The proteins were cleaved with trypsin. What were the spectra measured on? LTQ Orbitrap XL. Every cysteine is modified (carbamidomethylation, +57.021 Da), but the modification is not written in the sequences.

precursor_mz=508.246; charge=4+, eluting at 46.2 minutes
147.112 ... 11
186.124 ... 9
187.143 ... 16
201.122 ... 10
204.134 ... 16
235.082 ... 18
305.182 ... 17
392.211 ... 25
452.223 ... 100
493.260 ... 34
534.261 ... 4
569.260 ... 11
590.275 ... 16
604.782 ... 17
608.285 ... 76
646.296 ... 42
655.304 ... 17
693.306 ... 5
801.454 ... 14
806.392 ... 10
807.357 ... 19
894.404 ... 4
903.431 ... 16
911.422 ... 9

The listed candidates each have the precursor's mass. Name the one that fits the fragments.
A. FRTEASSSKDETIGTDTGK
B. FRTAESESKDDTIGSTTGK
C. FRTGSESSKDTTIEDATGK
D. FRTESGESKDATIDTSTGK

(D)
Looking at matched b and y ions, we get 4 for A, 4 for B, 3 for C and 12 for D.

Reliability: 0.99
Peak labels: 147.112 is y1, 204.134 is y2, 305.182 is y3, 392.211 is y4, 493.260 is y5, 608.285 is y6, 534.261 is b4, 807.357 is b7, 894.404 is b8, 569.260 is b10^2, 604.782 is b11^2, 655.304 is b12^2, 186.124 is y2-H2O, 590.275 is y6-H2O, 646.296 is b12-H2O^2